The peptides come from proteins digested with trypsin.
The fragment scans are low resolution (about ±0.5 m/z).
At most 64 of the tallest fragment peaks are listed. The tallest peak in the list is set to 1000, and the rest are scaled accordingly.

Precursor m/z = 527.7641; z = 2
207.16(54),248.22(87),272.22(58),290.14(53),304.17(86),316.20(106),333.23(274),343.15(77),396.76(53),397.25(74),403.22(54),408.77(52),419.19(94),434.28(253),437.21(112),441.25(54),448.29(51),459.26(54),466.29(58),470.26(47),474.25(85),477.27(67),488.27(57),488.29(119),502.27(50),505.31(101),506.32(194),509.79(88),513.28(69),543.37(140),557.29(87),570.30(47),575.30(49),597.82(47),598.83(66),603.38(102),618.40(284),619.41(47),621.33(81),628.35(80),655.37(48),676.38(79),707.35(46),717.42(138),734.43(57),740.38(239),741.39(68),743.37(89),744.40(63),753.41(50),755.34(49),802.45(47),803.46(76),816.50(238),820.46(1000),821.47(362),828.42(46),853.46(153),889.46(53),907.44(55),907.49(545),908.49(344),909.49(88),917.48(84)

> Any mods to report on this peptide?
The answer is no.

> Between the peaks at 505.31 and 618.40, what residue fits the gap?
That is a gap of 113.09, so it matches leucine or isoleucine (L/I) (residue mass 113.08).

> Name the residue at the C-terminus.
K, that is, lysine.

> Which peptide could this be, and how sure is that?
#1 FSSDLATWK (99%)

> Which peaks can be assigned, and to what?
207.16: a2, 304.17: b3-H2O, 316.20: y2-NH3, 333.23: y2, 419.19: b4-H2O, 434.28: y3, 437.21: b4, 488.29: y4-NH3, 505.31: y4, 603.38: b6-H2O, 618.40: y5, 619.41: y5 M+1, 621.33: b6, 802.45: y7-H2O, 803.46: y7-NH3, 820.46: y7, 821.47: y7 M+1, 889.46: y8-H2O, 907.49: y8

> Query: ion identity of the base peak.
The signal at m/z 820.46 corresponds to y7, namely the last 7 residues (SDLATWK), charge 1+.

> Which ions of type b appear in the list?
b4 and b6.